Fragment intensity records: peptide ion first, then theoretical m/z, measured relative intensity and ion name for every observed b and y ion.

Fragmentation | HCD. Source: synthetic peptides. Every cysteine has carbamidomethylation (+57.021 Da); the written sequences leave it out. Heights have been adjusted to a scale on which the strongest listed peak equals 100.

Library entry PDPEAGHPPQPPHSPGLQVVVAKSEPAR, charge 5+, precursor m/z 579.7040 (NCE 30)
956.552 ... 7 = y9
920.442 ... 9 = b18^2
857.484 ... 21 = y8
769.438 ... 14 = y15^2
758.416 ... 27 = y7
731.071 ... 48 = y21^3
725.922 ... 53 = y14^2
704.300 ... 16 = b7
698.720 ... 12 = y20^3
687.378 ... 28 = y6
646.987 ... 11 = b19^3
623.683 ... 21 = y18^3
613.964 ... 14 = b18^3
592.343 ... 5 = y11^2
571.278 ... 39 = b17^3
567.241 ... 6 = b6
559.283 ... 75 = y5
513.736 ... 4 = b10^2
513.295 ... 11 = y15^3
484.284 ... 34 = y14^3
482.225 ... 11 = b14^3
478.780 ... 7 = y9^2
472.251 ... 9 = y4
453.214 ... 12 = b13^3
429.246 ... 9 = y8^2
401.180 ... 5 = b8^2
379.711 ... 13 = y7^2
352.654 ... 11 = b7^2
344.193 ... 10 = y6^2
343.209 ... 20 = y3
213.087 ... 100 = b2
175.119 ... 21 = y1

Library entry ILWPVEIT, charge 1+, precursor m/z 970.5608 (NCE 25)
857.477 ... 1 = y7
851.503 ... 20 = b7
744.393 ... 37 = y6
738.419 ... 25 = b6
609.376 ... 7 = b5
558.313 ... 100 = y5
510.307 ... 7 = b4
461.261 ... 1 = y4
413.255 ... 7 = b3
362.192 ... 4 = y3
233.150 ... 1 = y2
227.175 ... 2 = b2
120.066 ... 1 = y1

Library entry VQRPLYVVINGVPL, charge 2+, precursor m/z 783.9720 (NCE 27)
1339.810 ... 26 = y12
1338.789 ... 84 = b12
1239.721 ... 10 = b11
1183.708 ... 1 = y11
1182.699 ... 3 = b10
1068.656 ... 7 = b9
955.572 ... 13 = b8
856.504 ... 7 = b7
757.436 ... 3 = b6
670.408 ... 1 = y12^2
669.898 ... 3 = b12^2
620.364 ... 35 = b11^2
594.372 ... 1 = b5
591.853 ... 3 = b10^2
534.832 ... 5 = b9^2
478.290 ... 8 = b8^2
428.756 ... 4 = b7^2
384.235 ... 3 = b3
328.223 ... 1 = y3
229.155 ... 100 = y2
228.134 ... 2 = b2

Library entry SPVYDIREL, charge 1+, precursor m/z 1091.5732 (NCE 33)
960.479 ... 5 = b8
831.436 ... 8 = b7
675.335 ... 4 = b6
645.357 ... 5 = y5
562.251 ... 15 = b5
530.330 ... 100 = y4
447.224 ... 2 = b4
417.246 ... 12 = y3
284.160 ... 9 = b3

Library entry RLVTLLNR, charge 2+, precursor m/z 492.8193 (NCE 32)
828.530 ... 92 = y7
810.520 ... 63 = b7
715.446 ... 60 = y6
696.477 ... 58 = b6
616.378 ... 30 = y5
583.393 ... 72 = b5
515.330 ... 13 = y4
470.309 ... 21 = b4
402.246 ... 11 = y3
369.261 ... 4 = b3
270.192 ... 5 = b2
175.119 ... 100 = y1

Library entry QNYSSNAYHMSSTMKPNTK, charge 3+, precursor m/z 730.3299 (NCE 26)
1030.962 ... 9 = y18^2
993.503 ... 19 = y9
973.940 ... 84 = y17^2
892.409 ... 100 = y16^2
848.893 ... 48 = y15^2
805.377 ... 22 = y14^2
748.355 ... 9 = y13^2
712.837 ... 19 = y12^2
642.259 ... 5 = b11^2
631.305 ... 25 = y11^2
459.256 ... 19 = y4
406.172 ... 8 = b3
243.109 ... 21 = b2
147.113 ... 5 = y1

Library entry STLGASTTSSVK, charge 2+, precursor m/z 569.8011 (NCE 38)
950.515 ... 22 = y10
837.431 ... 100 = y9
780.410 ... 25 = y8
709.373 ... 38 = y7
622.341 ... 19 = y6
521.293 ... 19 = y5
430.230 ... 1 = b5
420.245 ... 27 = y4
359.193 ... 2 = b4
333.213 ... 17 = y3
246.181 ... 9 = y2
189.087 ... 36 = b2
147.113 ... 18 = y1